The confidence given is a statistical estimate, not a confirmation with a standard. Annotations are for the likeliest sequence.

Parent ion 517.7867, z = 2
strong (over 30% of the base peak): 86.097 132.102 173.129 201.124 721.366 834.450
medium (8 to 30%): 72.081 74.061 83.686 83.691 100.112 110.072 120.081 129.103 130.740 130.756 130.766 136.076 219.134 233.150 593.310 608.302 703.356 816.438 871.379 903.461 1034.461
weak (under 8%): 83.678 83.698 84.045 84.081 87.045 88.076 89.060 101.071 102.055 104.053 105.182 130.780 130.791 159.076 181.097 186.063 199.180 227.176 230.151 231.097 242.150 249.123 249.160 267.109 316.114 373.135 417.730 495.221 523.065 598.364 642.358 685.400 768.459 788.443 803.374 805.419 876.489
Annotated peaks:
132.102	y1 +L
219.134	y2 +S
593.310	y5 +RSM
721.366	y6 +Q
834.450	y7 +L
417.730	y7++
201.124	b2 +SL
598.364	b5 +LQR
685.400	b6 +S
816.438	b7 +M
703.356	y6-H2O
173.129	a2
788.443	a7
199.180	internal LL-CO
227.176	internal LL
242.150	internal LQ
84.045	imm(Q-NH3)
86.097	imm(L/I)
101.071	imm(Q)
104.053	imm(M)
Possible identities:
* SLLQRSMSL | 99%
Modifications: none | Theoretical neutral mass: 1033.5590 Da | Error: -0.2 ppm | Cleavages seen: 7 of 8 | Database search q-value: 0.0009 | Residues whose order the peaks leave open: S1-L2

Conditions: The sample originates from Homo sapiens. Sample conditions: material: lung tumor tissue; clinical group: non-small cell lung carcinoma; extract: MHC class I immunoprecipitation (W6/32), eluted peptides. The spectra come from peptides that were not subjected to protease digestion. The mass spectrometer used for acquisition was orbitrap.